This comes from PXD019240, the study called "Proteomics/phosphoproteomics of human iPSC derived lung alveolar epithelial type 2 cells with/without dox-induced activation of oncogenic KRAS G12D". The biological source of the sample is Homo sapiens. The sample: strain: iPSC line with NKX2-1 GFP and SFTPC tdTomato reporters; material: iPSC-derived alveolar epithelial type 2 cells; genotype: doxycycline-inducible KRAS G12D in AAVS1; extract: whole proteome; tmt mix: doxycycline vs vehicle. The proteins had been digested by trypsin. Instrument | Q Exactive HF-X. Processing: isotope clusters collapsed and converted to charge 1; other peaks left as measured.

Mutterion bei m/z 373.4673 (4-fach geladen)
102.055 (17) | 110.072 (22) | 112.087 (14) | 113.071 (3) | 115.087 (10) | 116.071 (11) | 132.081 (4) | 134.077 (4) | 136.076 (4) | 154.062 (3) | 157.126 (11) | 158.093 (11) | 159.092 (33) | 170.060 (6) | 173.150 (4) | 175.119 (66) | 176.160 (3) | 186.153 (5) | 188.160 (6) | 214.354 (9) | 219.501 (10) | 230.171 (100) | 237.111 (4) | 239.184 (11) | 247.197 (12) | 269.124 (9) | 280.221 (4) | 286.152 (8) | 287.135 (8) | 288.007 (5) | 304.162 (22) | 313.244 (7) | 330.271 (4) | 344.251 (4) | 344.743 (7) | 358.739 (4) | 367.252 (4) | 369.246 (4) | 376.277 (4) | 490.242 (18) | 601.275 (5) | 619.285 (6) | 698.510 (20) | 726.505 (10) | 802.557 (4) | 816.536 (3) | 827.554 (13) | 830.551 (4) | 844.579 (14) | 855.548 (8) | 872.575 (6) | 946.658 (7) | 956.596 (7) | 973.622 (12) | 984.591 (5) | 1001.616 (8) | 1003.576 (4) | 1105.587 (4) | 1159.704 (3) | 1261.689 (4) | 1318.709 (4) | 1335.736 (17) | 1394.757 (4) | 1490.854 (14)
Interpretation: [TMT6plex]-RK[TMT6plex]EEWER - 99%
Modified residues: a TMT 6/10/11-plex tag on the N-terminus and a TMT 6/10/11-plex tag on K2
Molecular formula: C60[13C]8H109N17[15N]2O18
Theoretical neutral mass: 1489.8407 Da
Error: -0.4 ppm
Cleavages seen: 5 of 6
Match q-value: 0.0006
Neutral mass: 1489.840 Da
Peak annotations: 230.171 [whole tag], 175.119 [y1], 159.092 [W immonium], 304.162 [y2], 490.242 [y3], 102.055 [E immonium], 844.579 [a3], 1490.854 [parent], 112.087 [R-NH3 immonium], 973.622 [a4], 158.093 [y1-NH3], 726.505 [b2-NH3], 287.135 [y2-NH3], 1001.616 [b4], 855.548 [b3-NH3], 286.152 [y2-H2O], 619.285 [y4], 872.575 [b3], 984.591 [b4-NH3], 601.275 [y4-H2O], 1105.587 [y6], 237.111 [y3-NH3++]